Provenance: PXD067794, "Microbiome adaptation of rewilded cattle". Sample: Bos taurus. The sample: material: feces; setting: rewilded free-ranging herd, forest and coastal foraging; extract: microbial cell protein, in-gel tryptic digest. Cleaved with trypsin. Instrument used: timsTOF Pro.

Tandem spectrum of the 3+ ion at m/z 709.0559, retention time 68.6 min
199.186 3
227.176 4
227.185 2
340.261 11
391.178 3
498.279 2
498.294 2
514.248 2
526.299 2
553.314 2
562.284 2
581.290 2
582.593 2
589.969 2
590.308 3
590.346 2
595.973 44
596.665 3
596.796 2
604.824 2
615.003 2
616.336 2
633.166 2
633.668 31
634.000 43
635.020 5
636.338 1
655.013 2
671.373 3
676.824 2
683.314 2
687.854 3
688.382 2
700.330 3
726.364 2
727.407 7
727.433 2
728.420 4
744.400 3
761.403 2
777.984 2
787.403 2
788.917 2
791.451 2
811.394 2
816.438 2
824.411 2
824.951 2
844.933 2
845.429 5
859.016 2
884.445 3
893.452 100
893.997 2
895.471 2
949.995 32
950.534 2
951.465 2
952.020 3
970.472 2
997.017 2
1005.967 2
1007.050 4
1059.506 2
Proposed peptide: LLLPDSLTTW[Oxidation]EIHGVSLSK 35%
Precursor neutral mass: 2124.146 Da
Annotated peaks: 227.176 -> b(2), 340.261 -> b(3), 514.248 -> PDSLT internal, 590.346 -> y(6), 595.973 -> y(16)(3+), 633.668 -> y(17)(3+), 634.000 -> y(17)(3+)+i, 727.407 -> y(7), 787.403 -> y(14)(2+), 844.933 -> y(15)(2+), 884.445 -> y(16)-H2O(2+), 893.452 -> y(16)(2+), 949.995 -> y(17)(2+)